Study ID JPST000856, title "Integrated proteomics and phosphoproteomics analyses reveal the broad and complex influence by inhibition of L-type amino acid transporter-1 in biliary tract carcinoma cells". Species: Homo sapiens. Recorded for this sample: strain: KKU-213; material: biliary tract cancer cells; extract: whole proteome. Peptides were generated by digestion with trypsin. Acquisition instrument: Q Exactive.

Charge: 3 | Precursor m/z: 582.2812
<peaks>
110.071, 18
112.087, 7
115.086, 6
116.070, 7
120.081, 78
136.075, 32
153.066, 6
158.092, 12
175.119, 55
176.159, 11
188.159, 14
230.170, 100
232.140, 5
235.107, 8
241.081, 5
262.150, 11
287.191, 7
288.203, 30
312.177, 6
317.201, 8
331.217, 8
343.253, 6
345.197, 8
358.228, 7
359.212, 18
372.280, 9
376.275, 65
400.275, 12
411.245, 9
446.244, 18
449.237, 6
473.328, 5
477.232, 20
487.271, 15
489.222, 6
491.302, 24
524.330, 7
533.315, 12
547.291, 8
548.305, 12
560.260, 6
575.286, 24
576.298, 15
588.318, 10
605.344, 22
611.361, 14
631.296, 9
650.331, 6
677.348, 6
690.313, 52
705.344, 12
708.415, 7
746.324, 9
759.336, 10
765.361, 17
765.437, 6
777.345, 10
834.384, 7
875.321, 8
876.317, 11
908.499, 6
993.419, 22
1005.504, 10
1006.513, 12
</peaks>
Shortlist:
1. (tmt)-ESEDSTDFNDK(tmt) - 0.99
Calculated mass: 1743.8205 Da; Intensity explained: 46%; Bond coverage: 9 of 10; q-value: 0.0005; Species: Homo sapiens
Assigned peaks: imm F = 120.081, whole tag = 230.170, a1+ = 331.217, b1+ = 359.212, y1+ = 376.275, b2+ = 446.244, y2+ = 491.302, a3+ = 547.291, b3+ = 575.286, y3-NH3+ = 588.318, y3+ = 605.344, b4+ = 690.313, b5-H2O+ = 759.336, b5+ = 777.345, b7+ = 993.419